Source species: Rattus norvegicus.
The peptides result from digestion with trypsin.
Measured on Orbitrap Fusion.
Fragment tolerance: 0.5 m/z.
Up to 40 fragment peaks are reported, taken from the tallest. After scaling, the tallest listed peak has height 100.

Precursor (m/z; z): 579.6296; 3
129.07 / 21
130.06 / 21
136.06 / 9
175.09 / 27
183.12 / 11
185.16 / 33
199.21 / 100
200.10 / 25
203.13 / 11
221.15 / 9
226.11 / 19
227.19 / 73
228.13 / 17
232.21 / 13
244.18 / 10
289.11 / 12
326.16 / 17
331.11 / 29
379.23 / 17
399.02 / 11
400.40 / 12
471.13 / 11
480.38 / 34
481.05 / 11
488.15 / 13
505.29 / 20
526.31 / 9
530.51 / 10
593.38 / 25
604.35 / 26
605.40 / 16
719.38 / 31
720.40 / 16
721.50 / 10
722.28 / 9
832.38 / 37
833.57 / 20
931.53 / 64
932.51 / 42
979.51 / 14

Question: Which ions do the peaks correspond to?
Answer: 232.21 [y2], 379.23 [y3], 480.38 [y4], 593.38 [y5], 979.51 [y9], 203.13 [b2], 331.11 [b3], 185.16 [b2-H2O], 175.09 [y1 or a2]

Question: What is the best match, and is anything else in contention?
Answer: MAQVATGVGSNQITFGR
How sure: secure
Runners-up: none close

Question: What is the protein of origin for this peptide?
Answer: Epsin-2 (Epn2, Q9Z1Z3), residues 154 to 170.

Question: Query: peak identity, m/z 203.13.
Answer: The ion at m/z 203.13 is b2, corresponding to the first 2 residues (MA), charge 1+.

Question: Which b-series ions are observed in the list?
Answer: b2 and b3.

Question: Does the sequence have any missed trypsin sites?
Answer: No.